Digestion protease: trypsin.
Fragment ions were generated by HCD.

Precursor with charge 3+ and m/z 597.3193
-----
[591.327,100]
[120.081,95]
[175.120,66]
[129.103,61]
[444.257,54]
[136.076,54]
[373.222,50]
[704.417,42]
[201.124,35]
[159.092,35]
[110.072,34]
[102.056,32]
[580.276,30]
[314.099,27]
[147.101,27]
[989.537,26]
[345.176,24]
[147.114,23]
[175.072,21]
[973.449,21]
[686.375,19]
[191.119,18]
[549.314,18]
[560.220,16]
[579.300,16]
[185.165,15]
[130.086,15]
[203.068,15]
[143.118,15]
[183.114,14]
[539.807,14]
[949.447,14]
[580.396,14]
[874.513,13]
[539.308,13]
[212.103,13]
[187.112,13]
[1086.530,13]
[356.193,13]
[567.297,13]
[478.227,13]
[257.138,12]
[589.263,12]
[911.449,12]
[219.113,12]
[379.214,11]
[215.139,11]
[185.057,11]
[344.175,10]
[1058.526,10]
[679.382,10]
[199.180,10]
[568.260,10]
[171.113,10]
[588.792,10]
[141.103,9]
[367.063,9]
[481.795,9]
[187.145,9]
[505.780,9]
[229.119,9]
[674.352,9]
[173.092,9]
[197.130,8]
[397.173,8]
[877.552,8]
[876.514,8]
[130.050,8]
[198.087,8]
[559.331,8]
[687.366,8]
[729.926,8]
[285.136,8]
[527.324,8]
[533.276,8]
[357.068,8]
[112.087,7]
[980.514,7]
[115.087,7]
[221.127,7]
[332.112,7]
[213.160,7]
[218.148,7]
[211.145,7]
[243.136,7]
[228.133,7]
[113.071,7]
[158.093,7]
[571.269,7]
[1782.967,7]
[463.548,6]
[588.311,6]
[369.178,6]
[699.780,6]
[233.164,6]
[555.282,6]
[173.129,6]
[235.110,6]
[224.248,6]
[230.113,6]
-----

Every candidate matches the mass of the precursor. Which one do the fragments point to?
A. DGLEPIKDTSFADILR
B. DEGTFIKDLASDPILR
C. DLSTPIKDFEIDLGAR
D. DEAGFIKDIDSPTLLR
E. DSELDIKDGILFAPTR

Candidate E, DSELDIKDGILFAPTR. Matched b and y fragment ions: 1 for A, 1 for B, 3 for C, 1 for D and 15 for E.

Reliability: 99%
Ions assigned: 102.056 is imm E, 112.087 is imm R-NH3, 120.081 is imm F, 158.093 is y(1)-NH3, 175.072 is a(2), 175.120 is y(1), 185.057 is b(2)-H2O, 187.112 is y(3)²⁺, 203.068 is b(2), 314.099 is b(3)-H2O, 332.112 is b(3), 356.193 is y(3)-NH3, 373.222 is y(3), 444.257 is y(4), 478.227 is b(9)-H2O²⁺, 559.331 is y(10)²⁺, 560.220 is b(5), 591.327 is y(5), 704.417 is y(6), 729.926 is y(13)²⁺, 874.513 is y(8), 973.449 is b(9), 989.537 is y(9), 1086.530 is b(10)